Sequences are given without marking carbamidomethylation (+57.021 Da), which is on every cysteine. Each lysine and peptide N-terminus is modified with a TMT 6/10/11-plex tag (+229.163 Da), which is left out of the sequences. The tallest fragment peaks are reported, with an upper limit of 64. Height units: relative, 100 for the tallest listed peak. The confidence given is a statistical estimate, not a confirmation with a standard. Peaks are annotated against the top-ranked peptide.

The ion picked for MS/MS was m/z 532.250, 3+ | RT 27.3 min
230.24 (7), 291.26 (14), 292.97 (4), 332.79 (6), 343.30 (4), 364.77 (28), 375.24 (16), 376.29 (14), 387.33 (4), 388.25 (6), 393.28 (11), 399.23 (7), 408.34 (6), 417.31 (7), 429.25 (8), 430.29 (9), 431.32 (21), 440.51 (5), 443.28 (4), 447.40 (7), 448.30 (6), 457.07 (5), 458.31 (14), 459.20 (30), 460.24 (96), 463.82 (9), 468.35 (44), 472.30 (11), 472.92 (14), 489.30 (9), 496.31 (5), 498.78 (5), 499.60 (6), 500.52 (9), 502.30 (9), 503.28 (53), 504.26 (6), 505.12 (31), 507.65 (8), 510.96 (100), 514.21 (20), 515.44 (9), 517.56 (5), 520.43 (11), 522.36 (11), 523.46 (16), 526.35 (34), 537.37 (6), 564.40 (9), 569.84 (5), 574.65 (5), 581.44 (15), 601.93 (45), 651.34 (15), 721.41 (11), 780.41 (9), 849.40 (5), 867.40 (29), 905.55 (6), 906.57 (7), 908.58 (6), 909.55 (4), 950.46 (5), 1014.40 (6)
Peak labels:
- b3^2+, 291.26
- b4^2+, 364.77
- y2-H2O, 375.24
- y2, 393.28
- b5^2+, 408.34
- b6-H2O^2+, 463.82
- b2, 468.35
- b6^2+, 472.92
- y7-H2O^2+, 498.78
- y3, 522.36
- parent-H2O^3+, 526.35
- b7^2+, 537.37
- y8^2+, 564.40
- b3, 581.44
- b8^2+, 601.93
- y4, 651.34
- y5, 780.41
- y6-H2O, 849.40
- y6, 867.40
- y7, 1014.40
Sequence: THLM[+15.9949]SEEEW[+31.9898]R (prob. 0.90)
Modified residues: oxidation on M4 and dioxidation on W9; Formula: C64[13C]4H104N17[15N]O24S; Explained intensity: 35%; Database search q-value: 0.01; Protein's organism: Homo sapiens; Neutral mass: 1593.728 Da; Order not shown by the fragments: T1-H2, W9-R10

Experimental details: This one is from Homo sapiens. The proteins had been digested by trypsin. MS/MS on Orbitrap Fusion Lumos, fragmentation by CID. Fragments were measured at unit resolution, so match them within 0.5 m/z.